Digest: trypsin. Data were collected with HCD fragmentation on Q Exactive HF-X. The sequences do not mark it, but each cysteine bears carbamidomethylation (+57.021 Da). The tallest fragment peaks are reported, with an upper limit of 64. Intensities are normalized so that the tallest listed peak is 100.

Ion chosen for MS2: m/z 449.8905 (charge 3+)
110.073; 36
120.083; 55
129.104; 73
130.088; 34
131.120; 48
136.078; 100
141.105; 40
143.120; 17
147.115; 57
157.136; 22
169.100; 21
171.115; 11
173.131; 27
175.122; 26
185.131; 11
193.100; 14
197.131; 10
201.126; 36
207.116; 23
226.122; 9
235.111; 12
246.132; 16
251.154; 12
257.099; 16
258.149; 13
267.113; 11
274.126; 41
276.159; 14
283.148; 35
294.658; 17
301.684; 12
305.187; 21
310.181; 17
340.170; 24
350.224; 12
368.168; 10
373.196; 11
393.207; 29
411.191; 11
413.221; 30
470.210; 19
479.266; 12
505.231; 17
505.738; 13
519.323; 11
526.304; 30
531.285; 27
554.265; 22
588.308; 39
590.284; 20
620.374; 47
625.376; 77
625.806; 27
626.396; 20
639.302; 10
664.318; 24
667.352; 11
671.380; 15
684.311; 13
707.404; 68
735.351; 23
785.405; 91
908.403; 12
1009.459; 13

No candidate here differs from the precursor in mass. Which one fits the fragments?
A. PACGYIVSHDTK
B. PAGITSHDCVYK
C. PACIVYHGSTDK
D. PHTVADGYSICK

Selected: B, PAGITSHDCVYK.

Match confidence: almost certain
Ion assignments: 136.078 [imm(Y)], 129.104 [y1-18], 147.115 [y1], 141.105 [a2], 110.073 [imm(H)], 130.088 [y1-17], 625.806 [y11(2+)], 169.100 [b2], 590.284 [y10(2+)], 470.210 [b9(2+)], 310.181 [y2], 505.231 [y8(2+)], 684.311 [y5], 1009.459 [y8], 908.403 [y7], 411.191 [y6(2+)], 226.122 [b3]